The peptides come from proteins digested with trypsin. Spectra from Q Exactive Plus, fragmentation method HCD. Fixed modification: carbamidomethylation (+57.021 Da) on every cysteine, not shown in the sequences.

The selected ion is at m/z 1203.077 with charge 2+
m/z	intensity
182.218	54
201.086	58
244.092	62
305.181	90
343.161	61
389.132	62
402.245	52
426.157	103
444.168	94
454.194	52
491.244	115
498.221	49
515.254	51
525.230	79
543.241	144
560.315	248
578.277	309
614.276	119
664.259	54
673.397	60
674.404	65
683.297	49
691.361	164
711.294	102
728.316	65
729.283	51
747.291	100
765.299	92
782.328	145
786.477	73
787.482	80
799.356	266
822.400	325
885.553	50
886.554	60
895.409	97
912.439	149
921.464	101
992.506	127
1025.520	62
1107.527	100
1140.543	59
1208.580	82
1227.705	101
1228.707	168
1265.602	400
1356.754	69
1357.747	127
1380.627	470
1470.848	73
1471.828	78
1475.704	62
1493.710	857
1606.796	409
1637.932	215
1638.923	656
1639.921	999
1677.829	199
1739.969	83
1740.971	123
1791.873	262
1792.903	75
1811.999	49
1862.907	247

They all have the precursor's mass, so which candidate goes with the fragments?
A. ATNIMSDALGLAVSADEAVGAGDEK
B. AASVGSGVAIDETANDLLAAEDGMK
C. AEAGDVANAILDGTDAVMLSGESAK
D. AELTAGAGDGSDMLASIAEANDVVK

C. b and y ion matches: 0 for A, 0 for B, 25 for C and 3 for D.

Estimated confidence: high
Assigned peaks: {"b2": 201.086, "int(AGD)": 244.092, "y3": 305.181, "int(AGDV)": 343.161, "int(DGTD)": 389.132, "b5-H2O": 426.157, "b5": 444.168, "y5": 491.244, "b6-H2O": 525.230, "b6": 543.241, "y6": 578.277, "b7": 614.276, "y7": 691.361, "b8-NH3": 711.294, "b8": 728.316, "b9-NH3": 782.328, "b9": 799.356, "y8": 822.400, "b10-NH3": 895.409, "b10": 912.439, "y9": 921.464, "y10": 992.506, "b11": 1025.520, "y11": 1107.527, "b12": 1140.543, "y12": 1208.580, "y13": 1265.602, "y14": 1380.627, "y15-H2O": 1475.704, "y15": 1493.710, "y16": 1606.796, "y17": 1677.829, "y18": 1791.873, "y19": 1862.907}
Likely also present: GFSGEDATPALEGADVVLISAGVAR, 2+, precursor 1201.61. Ions: y4 402.245, y6 560.315, b7 664.259, y7 673.397, b8 765.299, y8 786.477, y9 885.553, y13 1227.705